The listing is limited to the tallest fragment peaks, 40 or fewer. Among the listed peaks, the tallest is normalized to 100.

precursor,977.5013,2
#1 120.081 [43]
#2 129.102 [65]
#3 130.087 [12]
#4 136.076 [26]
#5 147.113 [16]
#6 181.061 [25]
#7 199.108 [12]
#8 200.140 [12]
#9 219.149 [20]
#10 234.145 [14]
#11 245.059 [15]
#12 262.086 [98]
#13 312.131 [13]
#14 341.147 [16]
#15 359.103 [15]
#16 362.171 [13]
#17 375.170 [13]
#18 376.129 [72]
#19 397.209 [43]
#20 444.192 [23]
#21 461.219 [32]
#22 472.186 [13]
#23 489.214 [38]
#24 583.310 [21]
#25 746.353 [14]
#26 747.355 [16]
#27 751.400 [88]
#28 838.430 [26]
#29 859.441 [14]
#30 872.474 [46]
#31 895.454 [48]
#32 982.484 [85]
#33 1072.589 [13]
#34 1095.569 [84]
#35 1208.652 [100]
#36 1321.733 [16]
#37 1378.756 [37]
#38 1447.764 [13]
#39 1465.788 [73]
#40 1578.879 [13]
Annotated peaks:
147.113: y1
234.145: y2
397.209: y3
583.310: y5
751.400: y7
838.430: y8
895.454: y9
982.484: y10
1095.569: y11
1208.652: y12
1321.733: y13
1378.756: y14
1465.788: y15
1578.879: y16
262.086: b2
376.129: b3
489.214: b4
746.353: b7
859.441: b8
129.102: y1-H2O
130.087: y1-NH3
245.059: b2-NH3
312.131: b3-CH4SO
359.103: b3-NH3
472.186: b4-NH3
461.219: a4
375.170: int. M[Oxidation]NI
136.076: imm(Y)
Top candidate: NM[Oxidation]NISGIILSGSPASVYSK
Probability: 99%
Modified residues: oxidation on M2
Precursor error: +0.2 ppm
Matched intensity: 81%
Measured neutral mass: 1952.988 Da

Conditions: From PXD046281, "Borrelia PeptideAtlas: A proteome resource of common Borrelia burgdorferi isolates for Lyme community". Source organism: Borreliella burgdorferi.